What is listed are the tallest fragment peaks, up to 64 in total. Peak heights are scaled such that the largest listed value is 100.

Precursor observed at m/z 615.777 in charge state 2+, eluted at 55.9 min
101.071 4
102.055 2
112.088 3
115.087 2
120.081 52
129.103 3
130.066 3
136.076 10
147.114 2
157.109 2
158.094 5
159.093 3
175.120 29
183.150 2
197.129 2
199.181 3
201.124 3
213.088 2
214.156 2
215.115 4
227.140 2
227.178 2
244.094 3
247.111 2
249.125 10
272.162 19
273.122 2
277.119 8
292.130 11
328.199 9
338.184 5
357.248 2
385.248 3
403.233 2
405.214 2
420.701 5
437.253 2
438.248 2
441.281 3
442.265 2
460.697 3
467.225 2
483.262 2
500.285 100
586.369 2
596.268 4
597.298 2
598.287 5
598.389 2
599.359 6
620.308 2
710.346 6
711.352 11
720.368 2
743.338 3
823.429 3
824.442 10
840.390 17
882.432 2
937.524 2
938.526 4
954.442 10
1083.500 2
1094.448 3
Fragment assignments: 175.120 [y(1)], 338.184 [y(2)], 467.225 [y(3)], 596.268 [y(4)], 743.338 [y(5)], 840.390 [y(6)], 420.701 [y(6)++], 954.442 [y(7)], 277.119 [b(2)], 157.109 [y(1)-H2O], 158.094 [y(1)-NH3], 249.125 [a(2)], 102.055 [imm. E], 112.088 [imm. R-NH3], 120.081 [imm. F], 136.076 [imm. Y]
Possible peptides: {"FENPFEEYR": "99%"}
Mods: none
Calculated mass: 1229.5353 Da
Cleavages seen: 7 of 8
From protein: N-acyl-phosphatidylethanolamine-hydrolyzing phospholipase D, mitochondrial (FMP30, Q02883)
Observed mass: 1229.539 Da
Residues whose order the peaks leave open: F1-E2
Likely interfering peptide: SGFLISADVYR (2+, m/z 614.32): 292.130 [b(3)], 405.214 [b(4)], 437.253 [y(3)], 710.346 [y(6)], 823.429 [y(7)]

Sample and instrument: In terms of species, the sample is from Saccharomyces cerevisiae. Recorded for this sample: material: mitochondria; genotype: wild type; method: Orbitrap Exploris 480, DDA positive mode. Digestion protease: trypsin. Fragmentation technique: HCD.